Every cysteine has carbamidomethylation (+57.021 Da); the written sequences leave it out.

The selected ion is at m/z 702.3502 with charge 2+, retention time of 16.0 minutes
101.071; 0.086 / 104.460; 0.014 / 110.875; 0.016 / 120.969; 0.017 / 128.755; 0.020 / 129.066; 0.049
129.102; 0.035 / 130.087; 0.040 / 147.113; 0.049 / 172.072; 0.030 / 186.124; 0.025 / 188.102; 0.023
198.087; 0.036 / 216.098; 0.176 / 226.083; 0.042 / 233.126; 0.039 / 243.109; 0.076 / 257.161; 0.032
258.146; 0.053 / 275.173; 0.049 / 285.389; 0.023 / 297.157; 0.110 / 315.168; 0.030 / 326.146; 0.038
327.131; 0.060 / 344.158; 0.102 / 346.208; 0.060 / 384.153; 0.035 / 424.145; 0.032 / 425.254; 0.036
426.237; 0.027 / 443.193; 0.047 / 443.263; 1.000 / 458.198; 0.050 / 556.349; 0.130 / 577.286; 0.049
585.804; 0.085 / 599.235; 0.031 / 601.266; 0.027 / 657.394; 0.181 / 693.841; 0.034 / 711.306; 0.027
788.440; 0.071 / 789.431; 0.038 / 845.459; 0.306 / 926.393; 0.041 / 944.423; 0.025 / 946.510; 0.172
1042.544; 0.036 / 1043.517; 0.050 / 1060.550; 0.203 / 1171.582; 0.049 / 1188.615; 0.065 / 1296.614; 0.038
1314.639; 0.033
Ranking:
1) TNQNTGMTLPAQK	0.99
Modified residues: none
Precursor mass error: -1.2 ppm
Share of listed intensity explained: 84%
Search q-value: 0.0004
Taxon: Homo sapiens
Matched peaks: imm. Q 101.071, y1-H2O 129.102, y1-NH3 130.087, y1 147.113, a2 188.102, b2-H2O 198.087, b2 216.098, internal NQ 243.109, y2-H2O 257.161, y2-NH3 258.146, y2 275.173, internal PAQ 297.157, b3-H2O 326.146, b3-NH3 327.131, b3 344.158, y3 346.208, y4-H2O 425.254, y4-NH3 426.237, y4 443.263, b4 458.198, y5 556.349, y11-H2O^2 585.804, b6-NH3 599.235, y6 657.394, parent-NH3^2 693.841, y7 788.440, y8 845.459, b9-NH3 944.423, y9 946.510, y10-H2O 1042.544, y10-NH3 1043.517, y10 1060.550, y11-NH3 1171.582, y11 1188.615

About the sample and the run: The analysed material came from Homo sapiens. Streptavidin bead pull-downs eluted in LDS buffer, short SDS-PAGE cut into 10 bands, in-gel trypsin digestion; nanoLC-MS/MS (NanoAcquity, Luna C18) on Orbitrap Fusion Lumos, data-dependent acquisition. Sample conditions: strain: HepG2; material: cell lysate; extract: biotinylated RNA probe streptavidin pull-down; fraction: gel band 03. Peptides were generated by digestion with trypsin. The instrument was Orbitrap Fusion Lumos.